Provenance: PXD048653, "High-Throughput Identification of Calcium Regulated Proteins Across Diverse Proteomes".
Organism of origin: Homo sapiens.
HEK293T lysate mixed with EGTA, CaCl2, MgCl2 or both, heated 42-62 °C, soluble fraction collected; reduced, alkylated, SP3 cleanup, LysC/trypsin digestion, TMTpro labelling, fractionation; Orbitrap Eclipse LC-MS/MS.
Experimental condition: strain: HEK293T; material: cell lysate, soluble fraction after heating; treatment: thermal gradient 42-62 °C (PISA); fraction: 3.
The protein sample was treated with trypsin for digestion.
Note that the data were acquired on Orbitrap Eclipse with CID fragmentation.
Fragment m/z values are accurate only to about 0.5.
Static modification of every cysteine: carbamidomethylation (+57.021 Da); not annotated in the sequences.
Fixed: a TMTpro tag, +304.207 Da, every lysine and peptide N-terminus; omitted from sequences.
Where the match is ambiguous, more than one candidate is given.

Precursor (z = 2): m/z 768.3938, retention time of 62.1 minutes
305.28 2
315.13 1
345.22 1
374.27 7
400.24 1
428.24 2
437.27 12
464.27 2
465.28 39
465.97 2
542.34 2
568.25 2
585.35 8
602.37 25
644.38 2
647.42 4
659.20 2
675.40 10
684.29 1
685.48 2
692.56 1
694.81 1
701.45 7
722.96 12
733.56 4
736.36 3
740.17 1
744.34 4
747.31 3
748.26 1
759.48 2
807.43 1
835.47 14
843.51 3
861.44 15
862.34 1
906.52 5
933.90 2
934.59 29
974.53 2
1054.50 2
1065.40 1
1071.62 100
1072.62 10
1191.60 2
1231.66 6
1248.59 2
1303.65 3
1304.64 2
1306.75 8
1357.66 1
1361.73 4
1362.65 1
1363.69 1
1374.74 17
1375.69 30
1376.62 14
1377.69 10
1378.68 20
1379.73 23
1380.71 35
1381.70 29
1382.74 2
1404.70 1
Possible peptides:
* CPICVPCGLR (0.99)
Mods: only the fixed ones | Formula: C58[13C]7H111N17[15N]2O17S3 | Precursor error: -0.8 ppm | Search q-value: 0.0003 | Species: Homo sapiens | Residues the ladder does not order: P6-C7, G8-L9
Annotation: 1071.62 is y_9+ | 465.28 is b_1+ | 934.59 is b_5+ | 602.37 is y_5+ | 861.44 is y_7+ | 835.47 is b_4+ | 437.27 is a_1+ | 675.40 is b_3+ | 1072.62 is y_9+ isotope | 585.35 is y_5-NH3+ | 701.45 is y_6+ | 1231.66 is b_8-NH3+ | 906.52 is a_5+ | 1361.73 is b_9+ | 647.42 is a_3+ | 843.51 is y_7-H2O+ | 974.53 is y_8+ | 1191.60 is b_7+ | 1362.65 is b_9+ isotope | 862.34 is y_7+ isotope